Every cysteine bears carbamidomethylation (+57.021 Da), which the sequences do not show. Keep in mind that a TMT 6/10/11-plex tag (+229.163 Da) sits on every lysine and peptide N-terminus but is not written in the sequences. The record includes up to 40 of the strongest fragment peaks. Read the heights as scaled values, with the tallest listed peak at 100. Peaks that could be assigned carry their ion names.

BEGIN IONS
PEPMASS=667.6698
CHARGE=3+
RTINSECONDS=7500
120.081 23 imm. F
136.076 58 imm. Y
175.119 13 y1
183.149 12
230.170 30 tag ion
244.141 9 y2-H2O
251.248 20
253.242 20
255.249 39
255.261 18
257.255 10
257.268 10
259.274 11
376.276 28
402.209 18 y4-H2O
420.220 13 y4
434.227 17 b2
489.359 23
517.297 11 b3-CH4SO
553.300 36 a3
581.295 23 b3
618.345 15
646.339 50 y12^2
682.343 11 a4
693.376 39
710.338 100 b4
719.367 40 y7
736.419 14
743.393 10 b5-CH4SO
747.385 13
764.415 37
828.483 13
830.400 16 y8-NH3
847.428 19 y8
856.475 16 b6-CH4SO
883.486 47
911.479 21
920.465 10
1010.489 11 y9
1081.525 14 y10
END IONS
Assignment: M[+15.9949]GFEPLAYQGLETGSR
P(correct): 0.99
Mods: oxidation on M1 | Elemental formula: C85[13C]4H138N21[15N]O28S | Precursor mass error: -0.0 ppm | Share of listed intensity explained: 57% | Bond coverage: 9 of 15 | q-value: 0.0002 | Measured neutral mass: 1999.988 Da | Order not shown by the fragments: M1-G2, P5-L6, G10-E12, T13-S15

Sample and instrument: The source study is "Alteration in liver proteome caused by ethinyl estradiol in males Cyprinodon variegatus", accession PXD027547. Taxon: Cyprinodon variegatus. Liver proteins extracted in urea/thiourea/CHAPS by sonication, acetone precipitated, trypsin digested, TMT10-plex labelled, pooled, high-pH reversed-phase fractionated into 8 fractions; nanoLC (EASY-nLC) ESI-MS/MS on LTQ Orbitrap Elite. Recorded for this sample: run type: fraction series; material: liver; sex: male; TMT mix: 5 ethinyl estradiol 100 ng/L pools and 5 solvent control (DMSO) pools; time: 7 days exposure. Digestion enzyme: trypsin. Acquisition was done on LTQ Orbitrap Elite.